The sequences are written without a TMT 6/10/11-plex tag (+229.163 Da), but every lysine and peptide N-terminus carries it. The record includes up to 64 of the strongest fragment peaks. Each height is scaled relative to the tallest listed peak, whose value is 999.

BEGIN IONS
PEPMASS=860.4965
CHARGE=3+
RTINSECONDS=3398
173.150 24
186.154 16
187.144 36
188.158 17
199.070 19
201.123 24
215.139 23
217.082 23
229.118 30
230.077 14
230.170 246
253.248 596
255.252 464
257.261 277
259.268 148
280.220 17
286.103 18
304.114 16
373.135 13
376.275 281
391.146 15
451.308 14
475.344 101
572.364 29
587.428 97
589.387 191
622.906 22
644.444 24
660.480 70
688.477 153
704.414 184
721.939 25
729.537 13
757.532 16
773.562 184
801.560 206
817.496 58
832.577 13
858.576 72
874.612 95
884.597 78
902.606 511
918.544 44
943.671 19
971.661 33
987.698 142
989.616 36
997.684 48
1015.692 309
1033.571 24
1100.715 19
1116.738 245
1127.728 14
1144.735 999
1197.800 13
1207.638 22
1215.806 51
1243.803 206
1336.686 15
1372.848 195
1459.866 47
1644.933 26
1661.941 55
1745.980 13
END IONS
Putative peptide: KTITLEVESSDTIDNVK [0.99]
Elemental formula: C104[13C]12H198N23[15N]3O38 | Matched intensity: 72% | Backbone bonds with an ion: 16 of 16 | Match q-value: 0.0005 | Cleavage: one end was not made by the enzyme
Interpreted peaks:
376.275 y1
475.344 y2
589.387 y3
704.414 y4
817.496 y5
918.544 y6
1033.571 y7
1207.638 y9
1336.686 y10
587.428 b1
688.477 b2
801.560 b3
902.606 b4
1015.692 b5
1144.735 b6
1243.803 b7
1372.848 b8
1459.866 b9
1661.941 b11
572.364 y3-NH3
884.597 b4-H2O
997.684 b5-H2O
660.480 a2
773.562 a3
874.612 a4
987.698 a5
1116.738 a6
1215.806 a7
187.144 int(TI-CO)
199.070 int(ES-H2O)
201.123 int(EV-CO)
215.139 int(TI)
217.082 int(ES)
229.118 int(EV)
230.077 int(DN)
286.103 int(ESS-H2O)
304.114 int(ESS)
391.146 int(SSDT)
230.170 intact tag

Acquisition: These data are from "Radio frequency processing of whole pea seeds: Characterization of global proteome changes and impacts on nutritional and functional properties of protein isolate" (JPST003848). Sample origin: Lathyrus oleraceus subsp. oleraceus. Sample conditions: material: seed protein isolate. The peptides come from proteins digested with trypsin. Which instrument? Q Exactive.